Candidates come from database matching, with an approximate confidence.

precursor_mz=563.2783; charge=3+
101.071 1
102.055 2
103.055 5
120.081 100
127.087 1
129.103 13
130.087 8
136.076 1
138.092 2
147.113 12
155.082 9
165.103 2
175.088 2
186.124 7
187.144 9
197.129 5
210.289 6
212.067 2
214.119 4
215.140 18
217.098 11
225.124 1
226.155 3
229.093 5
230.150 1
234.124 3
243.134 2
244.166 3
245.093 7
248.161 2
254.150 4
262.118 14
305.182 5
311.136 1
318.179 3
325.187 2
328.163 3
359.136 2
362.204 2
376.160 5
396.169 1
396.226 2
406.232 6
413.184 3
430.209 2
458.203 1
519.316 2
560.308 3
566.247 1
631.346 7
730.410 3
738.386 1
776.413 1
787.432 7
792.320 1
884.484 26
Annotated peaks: 120.081 [imm(F)]; 129.103 [y1-H2O]; 130.087 [y1-NH3]; 147.113 [y1]; 186.124 [int(NV-CO)]; 187.144 [int(LT-CO)]; 197.129 [int(LT-H2O)]; 214.119 [int(NV)]; 215.140 [int(LT)]; 229.093 [int(NN)]; 230.150 [y2-H2O]; 234.124 [a2]; 245.093 [b2-NH3]; 248.161 [y2]; 262.118 [b2]; 305.182 [y3]; 328.163 [int(NNV)]; 359.136 [b3-NH3]; 376.160 [b3]; 406.232 [y4]; 458.203 [b4-NH3]; 519.316 [y5]
Ranked matches:
#1 FNNVLTSNGAEITGTK with a sodium ion in place of a proton (+21.982 Da) (unlocalised): 0.40

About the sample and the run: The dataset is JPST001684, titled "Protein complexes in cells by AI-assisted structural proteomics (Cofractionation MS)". Source species: Bacillus subtilis subsp. subtilis str. 168. The sample: strain: 168. Digestion enzyme: trypsin. Recorded on Q Exactive.